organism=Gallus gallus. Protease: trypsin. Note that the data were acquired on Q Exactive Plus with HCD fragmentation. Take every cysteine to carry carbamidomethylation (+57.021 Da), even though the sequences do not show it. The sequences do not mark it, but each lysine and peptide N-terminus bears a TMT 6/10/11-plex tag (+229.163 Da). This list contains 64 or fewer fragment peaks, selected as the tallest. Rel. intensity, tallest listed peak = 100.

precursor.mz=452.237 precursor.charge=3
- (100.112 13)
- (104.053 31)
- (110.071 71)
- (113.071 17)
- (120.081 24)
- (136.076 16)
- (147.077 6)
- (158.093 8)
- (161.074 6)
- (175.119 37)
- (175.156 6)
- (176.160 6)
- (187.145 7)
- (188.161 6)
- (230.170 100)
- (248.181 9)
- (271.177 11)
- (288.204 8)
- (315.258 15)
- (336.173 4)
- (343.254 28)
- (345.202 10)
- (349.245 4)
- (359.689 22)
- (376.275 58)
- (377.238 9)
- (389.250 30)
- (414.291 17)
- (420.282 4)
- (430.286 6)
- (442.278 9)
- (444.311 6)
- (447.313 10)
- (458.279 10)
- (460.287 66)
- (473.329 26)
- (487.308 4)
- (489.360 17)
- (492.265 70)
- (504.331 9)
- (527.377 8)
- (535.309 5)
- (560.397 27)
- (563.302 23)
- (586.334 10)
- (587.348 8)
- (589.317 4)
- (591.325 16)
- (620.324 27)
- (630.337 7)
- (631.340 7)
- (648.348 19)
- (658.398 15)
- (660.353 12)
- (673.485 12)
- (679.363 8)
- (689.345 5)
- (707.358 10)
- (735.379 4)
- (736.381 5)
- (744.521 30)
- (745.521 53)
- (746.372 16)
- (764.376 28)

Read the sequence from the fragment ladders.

Precursor record: m/z 452.237 | charge 3+ | neutral mass 1353.689 Da.

From a start of water plus a proton (19.018), the y ions read from the C-terminal end:
y1 175.119: +156.101 = R
y2 288.204: +113.085 = L/I
y3 389.250: +101.046 = T
y4 460.287: +71.037 = A
y5 591.325: +131.038 = M
y6 648.348: +57.023 = G
y7 735.379: +87.031 = S
Gap between the last y ion and the whole peptide (MH+): 619.32 = an unread stretch

In the b series, reading runs from the N-terminus and begins at a proton (1.007):
b1 377.238: +376.231 = F with the terminal +229.16
b2 492.265: +115.027 = D
b3 563.302: +71.037 = A
b4 620.324: +57.022 = G
b5 707.358: +87.034 = S
b6 764.376: +57.018 = G

Assigned peptide FDAGSGMATIR, theoretical mass 1353.691 Da. Caveat: nothing in these steps tells L from I.

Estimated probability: 0.99
Labelled peaks:
cleaved tag	230.170
b2	492.265
y4	460.287
y1	175.119
Imm-M	104.053
y3	389.250
b6	764.376
b4	620.324
Imm-F	120.081
b3	563.302
y6	648.348
y5	591.325
b6-H2O	746.372
y2-NH3	271.177
b5	707.358
y4-H2O	442.278
b1	377.238
y2	288.204
y1-NH3	158.093
a5	679.363
y6-H2O	630.337
a3	535.309
a6	736.381
b5-H2O	689.345
y7	735.379
a1	349.245